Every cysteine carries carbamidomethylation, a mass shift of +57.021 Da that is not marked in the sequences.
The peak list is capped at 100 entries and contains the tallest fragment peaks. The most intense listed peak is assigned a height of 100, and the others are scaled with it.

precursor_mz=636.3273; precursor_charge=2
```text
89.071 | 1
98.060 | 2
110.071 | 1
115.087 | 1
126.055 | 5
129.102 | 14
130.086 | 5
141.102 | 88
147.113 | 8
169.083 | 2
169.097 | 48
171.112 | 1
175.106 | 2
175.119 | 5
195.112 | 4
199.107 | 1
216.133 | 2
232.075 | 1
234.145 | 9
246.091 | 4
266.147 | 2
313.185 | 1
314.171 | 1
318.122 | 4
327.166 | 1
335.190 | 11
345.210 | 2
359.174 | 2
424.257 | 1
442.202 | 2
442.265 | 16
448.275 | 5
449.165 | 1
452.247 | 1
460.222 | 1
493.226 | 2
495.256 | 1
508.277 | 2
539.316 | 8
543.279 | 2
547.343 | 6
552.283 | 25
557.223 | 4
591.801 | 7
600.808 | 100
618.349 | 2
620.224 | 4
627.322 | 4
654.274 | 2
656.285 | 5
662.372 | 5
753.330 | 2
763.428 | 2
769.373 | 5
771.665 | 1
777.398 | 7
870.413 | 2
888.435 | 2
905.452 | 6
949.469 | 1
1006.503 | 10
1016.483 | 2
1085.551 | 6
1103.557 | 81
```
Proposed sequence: APPTQDDVLTSK 0.99
Modified residues: none
Formula: C54H90N14O21
Theoretical neutral mass: 1270.6405 Da
Mass error: -0.4 ppm
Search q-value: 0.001
Cleavage: one end was not made by the enzyme
Order taken from the database: none
Ion assignments: 129.102 is y1-H2O | 130.086 is y1-NH3 | 141.102 is a2 | 147.113 is y1 | 169.097 is b2 | 171.112 is internal PT-CO | 195.112 is internal PP | 199.107 is internal PT | 216.133 is y2-H2O | 234.145 is y2 | 266.147 is b3 | 327.166 is internal PTQ | 335.190 is y3 | 448.275 is y4 | 495.256 is b5 | 543.279 is y10-H2O++ | 547.343 is y5 | 552.283 is y10++ | 557.223 is internal PTQDD | 591.801 is y11-H2O++ | 600.808 is y11++ | 627.322 is precursor-H2O++ | 654.274 is internal PPTQDD | 656.285 is internal PTQDDV | 662.372 is y6 | 777.398 is y7 | 888.435 is y8-NH3 | 905.452 is y8 | 1006.503 is y9 | 1085.551 is y10-H2O | 1103.557 is y10

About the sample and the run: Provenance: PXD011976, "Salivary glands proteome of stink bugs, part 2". Material from Nezara viridula was analysed. Conditions of this sample: material: salivary glands; sex and stage: mature female; extract: soluble protein extract, trypsin digest. Digestion: trypsin. Data were collected on Q Exactive Plus.